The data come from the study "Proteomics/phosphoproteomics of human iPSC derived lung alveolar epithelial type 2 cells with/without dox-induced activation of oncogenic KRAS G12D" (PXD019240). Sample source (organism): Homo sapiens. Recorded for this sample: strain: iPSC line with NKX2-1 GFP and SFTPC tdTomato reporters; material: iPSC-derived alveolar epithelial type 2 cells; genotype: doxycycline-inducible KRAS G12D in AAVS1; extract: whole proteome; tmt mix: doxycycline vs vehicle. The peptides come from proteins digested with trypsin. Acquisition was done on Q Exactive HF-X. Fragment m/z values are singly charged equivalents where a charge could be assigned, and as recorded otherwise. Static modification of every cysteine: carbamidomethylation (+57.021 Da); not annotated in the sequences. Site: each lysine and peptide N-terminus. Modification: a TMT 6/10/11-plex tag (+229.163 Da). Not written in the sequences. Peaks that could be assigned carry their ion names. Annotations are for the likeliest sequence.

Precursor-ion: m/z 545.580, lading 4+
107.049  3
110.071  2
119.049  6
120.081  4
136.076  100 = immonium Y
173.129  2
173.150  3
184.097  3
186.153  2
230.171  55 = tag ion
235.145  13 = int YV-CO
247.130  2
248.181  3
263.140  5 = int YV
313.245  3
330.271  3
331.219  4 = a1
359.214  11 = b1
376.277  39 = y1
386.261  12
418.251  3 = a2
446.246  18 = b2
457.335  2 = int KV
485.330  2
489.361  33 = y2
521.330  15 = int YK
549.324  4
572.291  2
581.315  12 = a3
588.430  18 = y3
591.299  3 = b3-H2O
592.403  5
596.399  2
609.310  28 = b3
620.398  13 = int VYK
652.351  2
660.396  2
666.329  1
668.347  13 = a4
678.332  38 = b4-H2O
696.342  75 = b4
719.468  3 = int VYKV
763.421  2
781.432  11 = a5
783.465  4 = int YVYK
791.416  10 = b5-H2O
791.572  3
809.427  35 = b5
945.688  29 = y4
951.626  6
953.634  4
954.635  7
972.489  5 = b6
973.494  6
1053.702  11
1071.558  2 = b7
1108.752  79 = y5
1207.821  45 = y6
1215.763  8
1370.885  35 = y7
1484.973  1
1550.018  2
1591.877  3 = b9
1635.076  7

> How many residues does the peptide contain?
Its length is 12 residues.

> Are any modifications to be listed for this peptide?
No, nothing to report.

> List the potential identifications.
ESYSIYVYKVLK (99%)

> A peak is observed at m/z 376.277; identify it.
The peak at m/z 376.277 is y1: the last residue (K), charge 1+.